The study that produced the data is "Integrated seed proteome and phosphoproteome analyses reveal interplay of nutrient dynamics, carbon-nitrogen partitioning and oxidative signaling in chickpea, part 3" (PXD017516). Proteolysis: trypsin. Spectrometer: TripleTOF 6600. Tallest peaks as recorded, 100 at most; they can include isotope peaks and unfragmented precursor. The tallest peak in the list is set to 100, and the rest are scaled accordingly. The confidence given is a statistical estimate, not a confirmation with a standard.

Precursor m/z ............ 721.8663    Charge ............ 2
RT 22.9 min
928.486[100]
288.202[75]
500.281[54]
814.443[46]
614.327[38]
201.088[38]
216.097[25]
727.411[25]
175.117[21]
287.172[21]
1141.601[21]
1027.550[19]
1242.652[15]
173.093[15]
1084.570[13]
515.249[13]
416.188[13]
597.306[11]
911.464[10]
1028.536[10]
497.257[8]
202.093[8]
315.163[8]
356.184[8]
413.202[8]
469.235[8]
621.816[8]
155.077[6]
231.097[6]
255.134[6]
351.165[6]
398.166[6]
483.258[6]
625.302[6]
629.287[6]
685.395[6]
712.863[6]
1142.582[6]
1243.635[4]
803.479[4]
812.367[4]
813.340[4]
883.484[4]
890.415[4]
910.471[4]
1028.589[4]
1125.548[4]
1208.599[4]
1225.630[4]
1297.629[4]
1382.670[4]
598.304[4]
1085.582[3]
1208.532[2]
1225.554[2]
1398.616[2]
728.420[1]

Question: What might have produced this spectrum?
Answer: AETGGVNSINPDIR (high, 99%)

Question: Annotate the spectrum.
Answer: a2 at 173.09 | y1 at 175.12 | b2 at 201.09 | b2 iso1 at 202.09 | int(TGG) at 216.10 | int(ET) at 231.10 | y2 at 288.20 | b5-H2O at 398.17 | y4-NH3 at 483.26 | y4 at 500.28 | b6 at 515.25 | y5-NH3 at 597.31 | y5-NH3 iso1 at 598.30 | y5 at 614.33 | y12^2 at 621.82 | b7 at 629.29 | parent-H2O^2 at 712.86 | y6 at 727.41 | y6 iso1 at 728.42 | b9-NH3 at 812.37 | y7 at 814.44 | y8-H2O at 910.47 | y8-NH3 at 911.46 | y8 at 928.49 | y9 at 1027.55 | y10 at 1084.57 | y10 iso1 at 1085.58 | y11 at 1141.60 | y12-NH3 at 1225.63 | y12 at 1242.65

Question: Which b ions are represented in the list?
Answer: b2, b6 and b7.